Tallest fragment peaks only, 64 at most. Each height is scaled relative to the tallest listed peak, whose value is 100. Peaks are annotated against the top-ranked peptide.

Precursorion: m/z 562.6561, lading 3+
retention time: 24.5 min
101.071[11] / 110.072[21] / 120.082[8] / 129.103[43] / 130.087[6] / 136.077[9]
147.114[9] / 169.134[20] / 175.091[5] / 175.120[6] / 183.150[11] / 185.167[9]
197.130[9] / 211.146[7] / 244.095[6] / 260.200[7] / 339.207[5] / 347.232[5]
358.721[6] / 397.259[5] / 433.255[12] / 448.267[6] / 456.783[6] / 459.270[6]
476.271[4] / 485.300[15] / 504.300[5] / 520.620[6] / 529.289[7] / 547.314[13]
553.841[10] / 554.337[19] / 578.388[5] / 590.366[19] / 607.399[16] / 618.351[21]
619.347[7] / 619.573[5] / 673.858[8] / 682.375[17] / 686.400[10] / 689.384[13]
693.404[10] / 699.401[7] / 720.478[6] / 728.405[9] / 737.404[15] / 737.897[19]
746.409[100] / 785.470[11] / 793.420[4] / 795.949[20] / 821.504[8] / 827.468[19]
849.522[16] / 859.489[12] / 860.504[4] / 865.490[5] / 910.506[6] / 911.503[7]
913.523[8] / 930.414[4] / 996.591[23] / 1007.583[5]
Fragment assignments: 147.114 = y1, 347.232 = y3, 476.271 = y4, 547.314 = y5, 618.351 = y6, 689.384 = y7, 746.409 = y8, 859.489 = y9, 129.103 = b2^2, 699.401 = b6, 827.468 = b7, 130.087 = y1-17, 728.405 = y8-18, 682.375 = b6-17, 101.071 = Imm-Q
ID: KKDVLDQLGAAAETVK
Estimated probability: 0.99
Modified residues: none; Molecular formula: C73H128N20O25; Calculated monoisotopic mass: 1684.9359 Da; Mass error: +6.2 ppm; Share of listed intensity explained: 38%; Cleavages seen: 10 of 15; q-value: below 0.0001; From protein: DNA helicase-like protein (DEACI_0032, A0A8S0WR66); Residues: 750-765; Order not shown by the fragments: D3-D6, T14-V15

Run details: Species sampled: Acididesulfobacillus acetoxydans. Conditions of this sample: strain: DSM 29876; material: cells; medium: anoxic basal medium with glycerol and yeast extract; time: mid-exponential phase; treatment: sulfate as electron acceptor (20 mM sulfate). Digest: trypsin. Acquisition: HCD on Orbitrap Exploris 480.